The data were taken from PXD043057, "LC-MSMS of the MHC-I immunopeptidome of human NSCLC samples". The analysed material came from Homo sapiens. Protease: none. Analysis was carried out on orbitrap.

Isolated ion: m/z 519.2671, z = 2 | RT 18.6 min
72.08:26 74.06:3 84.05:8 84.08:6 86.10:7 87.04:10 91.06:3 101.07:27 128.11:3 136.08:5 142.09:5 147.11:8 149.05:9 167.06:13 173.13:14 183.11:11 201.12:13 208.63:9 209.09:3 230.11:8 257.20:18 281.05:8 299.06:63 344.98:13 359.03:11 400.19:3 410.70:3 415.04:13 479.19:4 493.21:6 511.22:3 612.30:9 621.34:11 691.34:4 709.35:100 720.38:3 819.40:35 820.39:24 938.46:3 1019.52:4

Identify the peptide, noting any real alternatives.
  VTQPSNTYK (prob. 99%)

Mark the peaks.
- 72.08: imm(V)
- 74.06: imm(T)
- 84.05: imm(Q-NH3)
- 84.08: imm(K-NH3)
- 101.07: imm(Q)
- 136.08: imm(Y)
- 147.11: y1
- 173.13: a2
- 183.11: b2-H2O
- 201.12: b2
- 230.11: TQ internal
- 400.19: PSNT internal
- 612.30: y5
- 691.34: y6-H2O
- 709.35: y6
- 819.40: y7-H2O
- 820.39: y7-NH3
- 938.46: y8

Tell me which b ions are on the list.
b2.

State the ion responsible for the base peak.
It is y6 at m/z 709.35: the last 6 residues (PSNTYK), charge 1+.

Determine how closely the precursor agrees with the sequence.
A theoretical m/z of 519.2667 puts the error at +0.7 ppm.

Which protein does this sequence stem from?
Adhesion G-protein coupled receptor F1 (ADGRF1, Q5T601), residues 720 to 728.